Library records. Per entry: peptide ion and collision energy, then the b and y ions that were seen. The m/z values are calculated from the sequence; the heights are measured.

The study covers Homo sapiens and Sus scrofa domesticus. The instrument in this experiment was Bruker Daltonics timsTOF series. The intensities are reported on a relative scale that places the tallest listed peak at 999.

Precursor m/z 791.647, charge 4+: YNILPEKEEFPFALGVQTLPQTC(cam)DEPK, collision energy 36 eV
278.114 679 b2
391.198 536 b3
487.716 979 y8++
504.282 876 b4
632.316 639 b10++
648.266 947 y5
680.843 731 b11++
749.313 494 y6
754.377 443 b12++
789.896 999 b13++
858.472 93 b7
874.948 886 b15++
974.425 546 y8
987.515 93 b8
988.512 598 b17++
1263.626 433 b10
1316.615 299 y11

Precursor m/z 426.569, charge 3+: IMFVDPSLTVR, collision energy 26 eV
245.132 814 b2
274.187 451 y2
336.706 718 y6++
375.235 340 y3
392.200 407 b3
488.319 584 y4
491.269 303 b4
575.351 999 y5
606.296 932 b5
672.404 518 y6
787.431 200 y7
790.380 740 b7
1033.568 333 y9

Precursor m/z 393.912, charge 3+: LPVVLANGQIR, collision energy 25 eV
211.144 826 b2
288.203 999 y2
310.213 402 b3
409.281 288 b4
416.262 367 y3
473.283 719 y4
522.365 388 b5
587.326 647 y5
593.402 172 b6
658.363 402 y6
764.466 302 b8
771.447 474 y7
870.516 374 y8

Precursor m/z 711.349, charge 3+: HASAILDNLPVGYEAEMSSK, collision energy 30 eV
321.177 290 y3
367.172 443 b4
411.709 561 b8++
452.217 301 y4
468.251 556 b9++
480.257 372 b5
516.777 520 b10++
581.260 307 y5
593.341 367 b6
594.822 479 b12++
599.276 804 y11++
652.297 325 y6
676.354 514 b13++
708.367 142 b7
781.340 438 y7
822.410 443 b8
935.495 999 b9
1001.424 544 y9
1100.493 112 y10
1197.546 136 y11

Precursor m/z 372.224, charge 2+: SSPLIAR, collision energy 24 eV
246.156 183 y2
359.240 490 y3
472.324 999 y4
569.377 827 y5
656.409 126 y6

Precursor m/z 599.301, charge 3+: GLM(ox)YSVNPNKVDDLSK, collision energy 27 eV
234.145 158 y2
318.148 463 b3
338.679 86 y6++
347.229 229 y3
459.748 98 y8++
462.256 249 y4
481.212 151 b4
508.275 287 y9++
565.296 306 y10++
568.244 74 b5
577.283 183 y5
610.311 122 b11++
614.830 291 y11++
658.346 629 y12++
667.312 35 b6
676.351 386 y6
725.338 48 b13++
739.878 999 y13++
781.355 207 b7
804.446 42 y7
813.396 937 y14++
918.489 86 y8
1015.542 80 y9
1129.585 68 y10
1228.653 33 y11
1315.685 57 y12

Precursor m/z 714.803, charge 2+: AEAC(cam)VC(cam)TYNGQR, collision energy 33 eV
272.124 686 b3
360.199 611 y3
432.155 611 b4
474.242 336 y4
531.223 432 b5
637.305 350 y5
738.353 328 y6
898.384 999 y7
955.365 388 b8
997.452 209 y8
1157.483 97 y9
1228.520 343 y10

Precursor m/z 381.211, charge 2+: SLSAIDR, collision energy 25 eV
290.146 482 y2
403.230 937 y3
474.267 565 y4
561.299 999 y5
674.383 269 y6

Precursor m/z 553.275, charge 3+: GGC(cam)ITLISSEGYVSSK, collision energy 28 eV
234.145 671 y2
275.081 552 b3
321.177 522 y3
388.165 999 b4
420.245 477 y4
472.222 567 y9++
489.213 171 b5
583.309 522 y5
585.306 589 y11++
602.297 745 b6
640.330 477 y6
715.381 350 b7
769.373 738 y7
856.405 470 y8
943.437 418 y9
1056.521 380 y10

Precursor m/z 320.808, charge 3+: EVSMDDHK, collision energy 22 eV
284.172 467 y2
323.137 467 y5++
399.199 635 y3
514.226 999 y4
645.266 489 y5
732.298 364 y6

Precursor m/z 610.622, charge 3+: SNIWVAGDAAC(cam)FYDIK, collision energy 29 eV
202.082 999 b2
315.166 375 b3
375.224 279 y3
458.715 980 y7++
501.246 298 b4
538.287 509 y4
600.314 739 b5
671.351 413 b6
685.356 596 y5
728.373 230 b7
843.400 432 b8
845.386 557 y6
914.437 96 b9
916.423 836 y7
987.460 615 y8
1329.614 384 y12

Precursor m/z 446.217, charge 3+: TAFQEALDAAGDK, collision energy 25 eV
319.161 276 y3
390.198 240 y4
448.219 197 b4
461.235 179 y5
576.262 999 y6
577.262 416 b5
648.299 197 b6
689.346 179 y7
760.384 146 y8
761.383 310 b7
889.426 219 y9

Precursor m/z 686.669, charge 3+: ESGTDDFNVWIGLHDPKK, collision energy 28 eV
369.219 999 y6++
372.261 648 y3
397.730 675 y7++
547.311 885 y9++
596.846 412 y10++
624.346 412 y5
653.867 639 y11++
727.401 964 y12++
784.915 833 y13++
794.452 368 y7
842.428 841 y14++
892.952 911 y15++
921.463 876 y16++
965.385 394 b9
1093.615 727 y9